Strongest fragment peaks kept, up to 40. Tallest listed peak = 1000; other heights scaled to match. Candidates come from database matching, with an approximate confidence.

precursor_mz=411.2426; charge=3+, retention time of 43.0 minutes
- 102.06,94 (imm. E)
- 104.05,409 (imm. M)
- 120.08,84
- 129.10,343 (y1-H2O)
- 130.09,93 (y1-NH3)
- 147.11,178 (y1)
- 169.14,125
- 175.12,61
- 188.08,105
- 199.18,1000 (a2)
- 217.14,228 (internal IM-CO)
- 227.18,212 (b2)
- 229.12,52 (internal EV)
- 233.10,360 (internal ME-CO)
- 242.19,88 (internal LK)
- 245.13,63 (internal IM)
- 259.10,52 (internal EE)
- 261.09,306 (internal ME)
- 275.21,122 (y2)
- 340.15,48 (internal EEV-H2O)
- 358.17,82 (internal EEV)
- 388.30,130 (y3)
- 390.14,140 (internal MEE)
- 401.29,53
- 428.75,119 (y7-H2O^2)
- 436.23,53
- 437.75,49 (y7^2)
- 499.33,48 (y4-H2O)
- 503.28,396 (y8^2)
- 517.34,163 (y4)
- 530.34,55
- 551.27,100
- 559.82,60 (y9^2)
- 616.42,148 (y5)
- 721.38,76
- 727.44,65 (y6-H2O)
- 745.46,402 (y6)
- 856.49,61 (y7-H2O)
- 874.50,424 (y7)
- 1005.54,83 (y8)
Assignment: LIMEEVELKK, probability 99%
Elemental formula: C55H98N12O17S; Calculated monoisotopic mass: 1230.6894 Da; Precursor mass error: +13.5 ppm; Cleavages seen: 9 of 9; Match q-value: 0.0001; Order taken from the database: none

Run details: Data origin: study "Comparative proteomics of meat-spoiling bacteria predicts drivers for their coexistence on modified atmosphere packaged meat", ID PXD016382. Sample details: material: bacterial cells; medium: meat simulation medium; time: exponential growth phase. Digestion enzyme: trypsin. Mass spectrometer: Q Exactive HF-X. Fragmentation method: HCD.